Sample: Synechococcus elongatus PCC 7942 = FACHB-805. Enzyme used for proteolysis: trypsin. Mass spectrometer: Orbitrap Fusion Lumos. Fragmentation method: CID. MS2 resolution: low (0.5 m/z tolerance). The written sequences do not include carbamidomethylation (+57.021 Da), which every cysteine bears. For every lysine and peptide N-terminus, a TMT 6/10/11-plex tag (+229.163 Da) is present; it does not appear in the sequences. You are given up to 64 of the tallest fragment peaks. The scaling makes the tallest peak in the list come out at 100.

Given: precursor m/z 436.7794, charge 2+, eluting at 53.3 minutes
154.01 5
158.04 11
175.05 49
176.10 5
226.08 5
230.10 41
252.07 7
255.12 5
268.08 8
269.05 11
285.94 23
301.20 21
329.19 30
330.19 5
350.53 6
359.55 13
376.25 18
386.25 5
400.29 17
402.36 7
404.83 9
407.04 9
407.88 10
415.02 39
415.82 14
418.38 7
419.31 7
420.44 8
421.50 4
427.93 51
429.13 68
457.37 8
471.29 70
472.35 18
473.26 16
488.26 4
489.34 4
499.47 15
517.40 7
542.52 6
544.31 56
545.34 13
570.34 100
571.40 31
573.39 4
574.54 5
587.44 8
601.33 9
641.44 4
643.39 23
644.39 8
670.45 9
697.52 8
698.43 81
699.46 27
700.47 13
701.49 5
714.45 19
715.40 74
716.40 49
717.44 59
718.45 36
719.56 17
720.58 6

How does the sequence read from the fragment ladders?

At charge 2+, a precursor m/z of 436.7794 gives a neutral mass of 871.544 Da.

In the b series, reading runs from the N-terminus and begins at a proton (1.007):
b1 301.20: +300.19 = A with the terminal +229.16
b2 400.29: +99.09 = V
b3 457.37: +57.08 = G
b4 570.34: +112.97 = L/I
b5 641.44: +71.10 = A
b6 698.43: +56.99 = G
Last b -> MH+ - H2O (whole peptide): 156.11 = R

The matched peptide is AVGLAGR, calculated mass 871.544 Da. Telling L from I takes more than these masses.

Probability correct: 95%
Explained peaks: y1-NH3 = 158.04 | y1 = 175.05 | b1 = 301.20 | b2 = 400.29 | parent-H2O++ = 427.93 | b3 = 457.37 | y5 = 473.26 | b4 = 570.34 | b4 iso1 = 571.40 | b5 = 641.44 | a6 = 670.45 | b6 = 698.43 | b6 iso1 = 699.46